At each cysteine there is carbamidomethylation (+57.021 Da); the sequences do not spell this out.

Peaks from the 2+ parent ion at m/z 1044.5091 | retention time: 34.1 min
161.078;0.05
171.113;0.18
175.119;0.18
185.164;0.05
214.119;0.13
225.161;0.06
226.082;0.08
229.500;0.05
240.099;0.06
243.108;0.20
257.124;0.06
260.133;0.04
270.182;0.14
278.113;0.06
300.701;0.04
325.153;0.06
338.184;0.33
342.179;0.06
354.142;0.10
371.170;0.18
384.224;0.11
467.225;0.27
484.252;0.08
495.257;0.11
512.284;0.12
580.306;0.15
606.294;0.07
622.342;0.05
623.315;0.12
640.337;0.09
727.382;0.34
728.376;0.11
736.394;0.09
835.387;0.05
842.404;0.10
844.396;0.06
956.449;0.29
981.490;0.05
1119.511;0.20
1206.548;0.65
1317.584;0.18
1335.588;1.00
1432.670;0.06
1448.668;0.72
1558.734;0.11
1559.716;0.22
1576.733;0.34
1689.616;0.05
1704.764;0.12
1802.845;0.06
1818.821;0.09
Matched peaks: 171.113 = b2; 175.119 = y1; 214.119 = int(VN); 243.108 = int(NQ); 257.124 = int(QQ); 270.182 = b3; 278.113 = int(YN); 338.184 = y2; 342.179 = int(VNQ); 371.170 = int(NQQ); 384.224 = b4; 467.225 = y3; 484.252 = int(NQQI); 495.257 = b5-NH3; 512.284 = b5; 580.306 = y4; 622.342 = b6-H2O; 623.315 = b6-NH3; 640.337 = b6; 727.382 = y5; 736.394 = b7-NH3; 842.404 = y6; 844.396 = y13-NH3 2+; 956.449 = y7; 1119.511 = y8; 1206.548 = y9; 1317.584 = y10-H2O; 1335.588 = y10; 1448.668 = y11; 1558.734 = y12-H2O; 1559.716 = y12-NH3; 1576.733 = y12; 1704.764 = y13; 1818.821 = y14
Likeliest peptide: GLVNQQIESYNDFIEYR (confident, 99%)
Modified residues: none | Chemical formula: C93H138N24O31 | Calculated mass: 2086.9960 Da | Precursor error: +3.7 ppm | Share of listed intensity explained: 88% | Bond coverage: 15 of 16 | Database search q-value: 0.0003 | Observed mass: 2087.004 Da | Termini: one end was not made by the enzyme

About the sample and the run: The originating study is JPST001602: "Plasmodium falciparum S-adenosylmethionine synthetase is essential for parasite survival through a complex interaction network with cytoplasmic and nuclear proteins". Digestion: trypsin. Precursor fragmentation: HCD.